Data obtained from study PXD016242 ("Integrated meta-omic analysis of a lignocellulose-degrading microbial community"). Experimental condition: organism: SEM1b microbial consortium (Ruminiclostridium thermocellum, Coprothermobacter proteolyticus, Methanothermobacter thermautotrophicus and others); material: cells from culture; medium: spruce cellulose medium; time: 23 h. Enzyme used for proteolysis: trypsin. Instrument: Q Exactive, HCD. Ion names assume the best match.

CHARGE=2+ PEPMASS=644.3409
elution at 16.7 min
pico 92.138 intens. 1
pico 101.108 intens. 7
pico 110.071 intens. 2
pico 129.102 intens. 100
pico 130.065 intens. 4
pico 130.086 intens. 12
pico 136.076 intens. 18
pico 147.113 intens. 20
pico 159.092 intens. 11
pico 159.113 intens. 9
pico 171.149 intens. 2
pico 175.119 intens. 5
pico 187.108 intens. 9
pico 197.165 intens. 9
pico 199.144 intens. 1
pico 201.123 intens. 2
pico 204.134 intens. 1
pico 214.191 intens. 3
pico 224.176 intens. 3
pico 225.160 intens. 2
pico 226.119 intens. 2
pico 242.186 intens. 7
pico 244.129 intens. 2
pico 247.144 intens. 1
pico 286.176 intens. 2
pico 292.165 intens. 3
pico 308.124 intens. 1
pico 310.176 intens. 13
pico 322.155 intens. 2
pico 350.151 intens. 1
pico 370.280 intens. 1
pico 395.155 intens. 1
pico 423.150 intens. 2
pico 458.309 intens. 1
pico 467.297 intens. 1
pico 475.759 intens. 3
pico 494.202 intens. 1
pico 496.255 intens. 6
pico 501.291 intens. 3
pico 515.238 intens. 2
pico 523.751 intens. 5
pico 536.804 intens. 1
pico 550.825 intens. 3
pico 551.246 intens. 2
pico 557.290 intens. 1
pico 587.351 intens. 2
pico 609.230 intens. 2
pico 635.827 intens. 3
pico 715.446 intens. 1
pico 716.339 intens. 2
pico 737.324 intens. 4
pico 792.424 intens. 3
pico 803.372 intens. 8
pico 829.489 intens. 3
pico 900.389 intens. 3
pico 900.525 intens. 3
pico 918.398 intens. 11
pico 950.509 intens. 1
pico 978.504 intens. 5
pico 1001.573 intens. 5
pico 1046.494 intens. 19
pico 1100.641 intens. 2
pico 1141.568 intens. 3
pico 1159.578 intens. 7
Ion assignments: y1 (147.113); y2 (310.176); y3 (496.255); y5 (716.339); y6 (803.372); y7 (918.398); y8 (1046.494); y8^2 (523.751); y9 (1159.578); b2 (242.186); b3 (370.280); b7 (792.424); b8 (978.504); b9 (1141.568); y1-18 (129.102); y1-17 (130.086); y2-18 (292.165); y7-18 (900.389); y8-17^2 (515.238); b2-18 (224.176); b2-17 (225.160); b4-18 (467.297); a1 (101.108); a2 (214.191); a8 (950.509); parent-17^2 (635.827); internal-KD (244.129); internal-SGY (308.124); internal-YW-28 (322.155); internal-YW (350.151); internal-DSGY (423.150); internal-SGYW (494.202); imm Y (136.076); imm W (159.092)
Proposed sequence: KIKDSGYWYK
Assignment confidence: very high, 99%
Not ruled out: none found
Mods: none | Theoretical neutral mass: 1286.6659 Da | Precursor error: +1.0 ppm | Explained intensity: 76% | Backbone bonds with an ion: 8 of 9 | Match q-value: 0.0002 | Source protein: Beta-glucosidase A (bglA, P26208) | Measured neutral mass: 1286.667 Da | Order not fixed by the main ion series: G6-Y7